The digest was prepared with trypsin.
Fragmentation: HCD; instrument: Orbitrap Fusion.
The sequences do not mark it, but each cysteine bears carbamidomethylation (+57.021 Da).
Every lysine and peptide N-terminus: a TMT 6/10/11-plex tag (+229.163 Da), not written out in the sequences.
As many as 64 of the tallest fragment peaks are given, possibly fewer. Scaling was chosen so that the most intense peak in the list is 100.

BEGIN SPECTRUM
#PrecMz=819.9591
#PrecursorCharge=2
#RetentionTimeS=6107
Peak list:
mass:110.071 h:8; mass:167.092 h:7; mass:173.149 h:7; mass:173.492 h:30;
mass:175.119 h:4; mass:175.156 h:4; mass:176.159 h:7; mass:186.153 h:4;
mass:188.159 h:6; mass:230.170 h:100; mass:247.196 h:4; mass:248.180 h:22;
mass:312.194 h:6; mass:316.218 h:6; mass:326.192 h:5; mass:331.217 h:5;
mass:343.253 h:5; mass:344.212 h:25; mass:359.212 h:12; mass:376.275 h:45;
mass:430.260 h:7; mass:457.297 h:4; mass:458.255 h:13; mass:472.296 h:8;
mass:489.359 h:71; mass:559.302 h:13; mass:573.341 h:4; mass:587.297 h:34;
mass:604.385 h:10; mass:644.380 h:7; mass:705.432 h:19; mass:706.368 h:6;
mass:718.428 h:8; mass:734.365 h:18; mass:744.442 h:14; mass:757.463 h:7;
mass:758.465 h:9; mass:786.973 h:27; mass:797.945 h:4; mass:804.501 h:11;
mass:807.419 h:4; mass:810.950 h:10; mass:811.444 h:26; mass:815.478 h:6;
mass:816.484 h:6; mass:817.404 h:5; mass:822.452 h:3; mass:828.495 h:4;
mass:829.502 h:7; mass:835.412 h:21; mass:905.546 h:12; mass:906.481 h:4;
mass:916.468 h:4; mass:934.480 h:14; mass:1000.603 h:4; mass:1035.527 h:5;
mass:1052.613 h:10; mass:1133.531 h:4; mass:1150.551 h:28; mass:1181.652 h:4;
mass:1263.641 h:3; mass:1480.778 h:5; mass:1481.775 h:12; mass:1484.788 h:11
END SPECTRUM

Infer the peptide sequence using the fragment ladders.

Precursor (2+) at m/z 819.9591: neutral mass 1637.904 Da.

y series | from C-terminus | start H2O + H+ (19.018):
y1 376.275: +357.257 = K(+229.16)
y2 489.359: +113.084 = L/I
y3 604.385: +115.026 = D
y4 705.432: +101.047 = T
y5 804.501: +99.069 = V
y6 905.546: +101.045 = T
y7 1052.613: +147.067 = F
y8 1181.652: +129.039 = E
From the last y ion up to MH+: 457.26 = possibly D + L/I, or E + V, or M + P, or N + N, after taking off the terminal +229.16 (order not shown)

b ladder (N-terminus first), start = proton (1.007):
b1 344.212: +343.205 = N with the terminal +229.16
b2 458.255: +114.043 = N
b3 587.297: +129.042 = E
b4 734.365: +147.068 = F
b5 835.412: +101.047 = T
b6 934.480: +99.068 = V
b7 1035.527: +101.047 = T
b8 1150.551: +115.024 = D
b9 1263.641: +113.090 = L/I
Subtract the last b ion from the whole peptide (MH+, less water): 357.26 = K(+229.16)

Match = NNEFTVTDLK, mass (calc.) = 1637.903 Da. These steps cannot tell L from I.

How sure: confident
Ions assigned:
mz,ion
230.170,cleaved tag
316.218,a1+
344.212,b1+
376.275,y1+
430.260,a2+
458.255,b2+
489.359,y2+
559.302,a3+
587.297,b3+
604.385,y3+
705.432,y4+
706.368,a4+
734.365,b4+
804.501,y5+
807.419,a5+
810.950,precursor-H2O++
811.444,precursor-NH3++
817.404,b5-H2O+
835.412,b5+
905.546,y6+
906.481,a6+
916.468,b6-H2O+
934.480,b6+
1035.527,b7+
1052.613,y7+
1133.531,b8-NH3+
1150.551,b8+
1181.652,y8+
1263.641,b9+